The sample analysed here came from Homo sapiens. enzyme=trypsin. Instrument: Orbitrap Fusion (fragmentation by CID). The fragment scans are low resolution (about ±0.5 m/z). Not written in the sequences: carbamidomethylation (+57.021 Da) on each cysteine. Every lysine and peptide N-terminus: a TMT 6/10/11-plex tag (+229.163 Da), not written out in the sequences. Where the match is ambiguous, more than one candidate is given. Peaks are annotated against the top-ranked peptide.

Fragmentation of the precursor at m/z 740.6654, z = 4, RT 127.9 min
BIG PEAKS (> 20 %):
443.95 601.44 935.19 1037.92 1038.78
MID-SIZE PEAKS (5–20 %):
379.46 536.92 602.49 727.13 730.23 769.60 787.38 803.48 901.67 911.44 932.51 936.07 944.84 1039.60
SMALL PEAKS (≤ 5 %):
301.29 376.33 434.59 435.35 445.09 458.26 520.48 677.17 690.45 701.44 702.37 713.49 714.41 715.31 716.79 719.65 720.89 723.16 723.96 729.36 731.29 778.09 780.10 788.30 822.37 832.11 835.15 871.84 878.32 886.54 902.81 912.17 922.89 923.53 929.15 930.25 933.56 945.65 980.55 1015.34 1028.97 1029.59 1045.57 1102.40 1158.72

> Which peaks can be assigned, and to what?
376.33: y1; 443.95: y6^2; 458.26: b2; 601.44: y4; 602.49: y4 13C; 690.45: b4; 780.10: y10^2; 787.38: b16^3; 803.48: b5; 886.54: y6; 901.67: y12^2; 932.51: b6; 933.56: b6 13C; 944.84: b12^2; 1037.92: b14^2; 1045.57: b7; 1158.72: b8

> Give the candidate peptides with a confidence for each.
VEMTLEILNEKEADERPAGK - 0.99

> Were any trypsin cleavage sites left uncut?
1 in total, after K11.

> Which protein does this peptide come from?
Myoferlin (MYOF, Q9NZM1), residues 1966 to 1985.

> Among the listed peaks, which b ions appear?
b2, b4, b5, b6, b7, b8, b12, b14 and b16.

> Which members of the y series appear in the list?
y1, y4, y6, y10 and y12.